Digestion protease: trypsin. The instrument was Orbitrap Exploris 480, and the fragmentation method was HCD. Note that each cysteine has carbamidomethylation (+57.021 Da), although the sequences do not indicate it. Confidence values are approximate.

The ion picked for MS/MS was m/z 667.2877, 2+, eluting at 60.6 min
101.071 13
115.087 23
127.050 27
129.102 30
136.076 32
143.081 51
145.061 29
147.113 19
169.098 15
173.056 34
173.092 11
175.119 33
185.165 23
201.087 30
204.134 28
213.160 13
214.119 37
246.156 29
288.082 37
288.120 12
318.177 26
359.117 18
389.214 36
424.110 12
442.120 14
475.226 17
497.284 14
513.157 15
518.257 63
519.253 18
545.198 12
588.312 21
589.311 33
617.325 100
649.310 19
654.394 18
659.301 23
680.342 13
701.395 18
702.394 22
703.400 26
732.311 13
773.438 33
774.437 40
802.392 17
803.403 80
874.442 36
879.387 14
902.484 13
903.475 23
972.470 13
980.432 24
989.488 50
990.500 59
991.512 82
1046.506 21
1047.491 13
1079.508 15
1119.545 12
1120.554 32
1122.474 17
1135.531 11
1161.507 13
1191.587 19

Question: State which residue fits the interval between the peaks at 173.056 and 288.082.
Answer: The gap amounts to 115.026; the matching residue is asparagine (N) with deamidation at residue mass 115.027.

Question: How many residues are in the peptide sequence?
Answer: It has 13 residues.

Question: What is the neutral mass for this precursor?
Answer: It comes to 1332.561 Da, via (m/z − 1.00728) × 2.

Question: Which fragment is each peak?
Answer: 147.11 (y1 +K), 204.13 (y2 +G), 318.18 (y3 +N), 389.21 (y4 +A), 518.26 (y5 +E), 617.33 (y6 +V), 803.40 (y7 +W), 874.44 (y8 +A), 1161.51 (y11 +N[+0.9840]GD), 173.06 (b2 +GD), 288.08 (b3 +N[+0.9840]), 129.10 (y1-H2O), 442.12 (b5-H2O), 513.16 (b6-H2O), 145.06 (a2), 359.12 (N[+0.9840]GDA internal)

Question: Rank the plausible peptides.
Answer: GDN[+0.9840]GDAWVEANGK - 0.99